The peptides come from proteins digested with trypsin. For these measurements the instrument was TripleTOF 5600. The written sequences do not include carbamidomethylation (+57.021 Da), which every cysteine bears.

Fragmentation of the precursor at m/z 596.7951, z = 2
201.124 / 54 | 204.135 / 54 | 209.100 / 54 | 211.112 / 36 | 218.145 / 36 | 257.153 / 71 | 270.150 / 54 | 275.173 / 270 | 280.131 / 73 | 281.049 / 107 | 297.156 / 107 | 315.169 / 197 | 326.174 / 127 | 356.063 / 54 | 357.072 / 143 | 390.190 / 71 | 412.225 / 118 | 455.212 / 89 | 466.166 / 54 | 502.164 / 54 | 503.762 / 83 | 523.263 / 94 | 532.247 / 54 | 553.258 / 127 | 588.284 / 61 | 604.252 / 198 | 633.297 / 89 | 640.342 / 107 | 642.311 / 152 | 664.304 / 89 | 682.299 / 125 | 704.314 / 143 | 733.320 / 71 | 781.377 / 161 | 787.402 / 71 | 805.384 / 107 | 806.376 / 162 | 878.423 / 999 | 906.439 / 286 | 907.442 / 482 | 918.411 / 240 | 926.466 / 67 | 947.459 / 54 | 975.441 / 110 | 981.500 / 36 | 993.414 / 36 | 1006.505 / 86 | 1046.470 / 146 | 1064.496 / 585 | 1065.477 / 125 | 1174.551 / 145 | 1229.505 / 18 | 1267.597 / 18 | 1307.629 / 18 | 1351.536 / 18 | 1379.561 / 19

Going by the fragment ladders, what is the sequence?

With m/z 596.7951 and charge 2+, the precursor has a neutral mass of 1191.576 Da.

y ladder, starting at 19.018 for water plus a proton, read from the C-terminus:
y(n) 275.173: +256.155 = a gap that could be K + Q
y(n) 553.258: +278.085 = a gap that could be D + Y, or M + M(+15.99)
y(n) 682.299: +129.041 = E
y(n) 781.377: +99.078 = V
y(n) 878.423: +97.046 = P
y(n) 1064.496: +186.073 = a gap that could be W, or A + D, or E + G
Intact peptide (MH+) less the final y ion: 128.09 = K

The b ladder begins at 1.007 (a proton) and is read from the N-terminus:
b(n) 315.169: +314.162 = a gap that could be K + W
b(n) 412.225: +97.056 = P
b(n) 640.342: +228.117 = a gap that could be D + L/I, or E + V
b(n) 975.441: +335.099 = a stretch of undetermined residues
b(n) 1046.470: +71.029 = A
(MH+ - H2O) less the final b ion: 128.10 = K

Across the two ladders, b 975.441 to the complement of y 275.173: 57.02 = G

The steps fix K(186.073 Da)PVE(278.085 Da)GAK, where a mass stands for residues that they leave open.

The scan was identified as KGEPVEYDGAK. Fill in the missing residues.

186.073 = GE (calculated 186.064)
278.085 = YD (calculated 278.090)
Whole peptide: calculated 1191.577 Da, measured 1191.576.

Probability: 99%
Peaks accounted for: y2-NH3 (201.124), y3 (275.173), b3-H2O (297.156), b3 (315.169), internal EPV (326.174), b4 (412.225), internal EPVE (455.212), y5 (553.258), precursor-NH3++ (588.284), b6 (640.342), y6-H2O (664.304), y6 (682.299), y7 (781.377), y8 (878.423), b8 (918.411), b9 (975.441), b10 (1046.470), y10 (1064.496)